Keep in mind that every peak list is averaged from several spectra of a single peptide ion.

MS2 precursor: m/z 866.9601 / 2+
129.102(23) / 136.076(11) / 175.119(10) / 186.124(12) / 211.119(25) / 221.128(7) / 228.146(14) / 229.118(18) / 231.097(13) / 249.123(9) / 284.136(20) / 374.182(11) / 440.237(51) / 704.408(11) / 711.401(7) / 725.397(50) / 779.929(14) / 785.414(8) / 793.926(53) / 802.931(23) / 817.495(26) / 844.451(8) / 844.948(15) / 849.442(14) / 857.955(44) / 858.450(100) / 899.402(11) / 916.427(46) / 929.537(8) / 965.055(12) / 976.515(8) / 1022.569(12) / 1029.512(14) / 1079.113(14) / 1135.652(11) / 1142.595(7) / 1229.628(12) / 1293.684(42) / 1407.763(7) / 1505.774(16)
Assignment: ARYLSLLPYTDRHQ [0.99]
Elemental formula: C78H121N23O22 | Monoisotopic mass: 1731.9057 Da | Matched intensity: 70% | Cleavages seen: 8 of 13 | Protein match: Small ribosomal subunit protein bS18 (rpsR, P0A7T7) | Location: 62-75 | Species: Escherichia coli
Explained peaks: 136.076: imm(Y), 211.119: b2-NH3, 228.146: b2, 284.136: y2, 374.182: b3-NH3, 440.237: y3, 704.408: b6, 725.397: b12²⁺, 785.414: b13-NH3²⁺, 793.926: b13²⁺, 817.495: b7, 857.955: precursor-H2O²⁺, 858.450: precursor-NH3²⁺, 899.402: y7-NH3, 916.427: y7, 1029.512: y8, 1142.595: y9, 1229.628: y10, 1293.684: b11, 1505.774: y12

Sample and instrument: The sample analysed here came from Escherichia coli. Fragmented by HCD.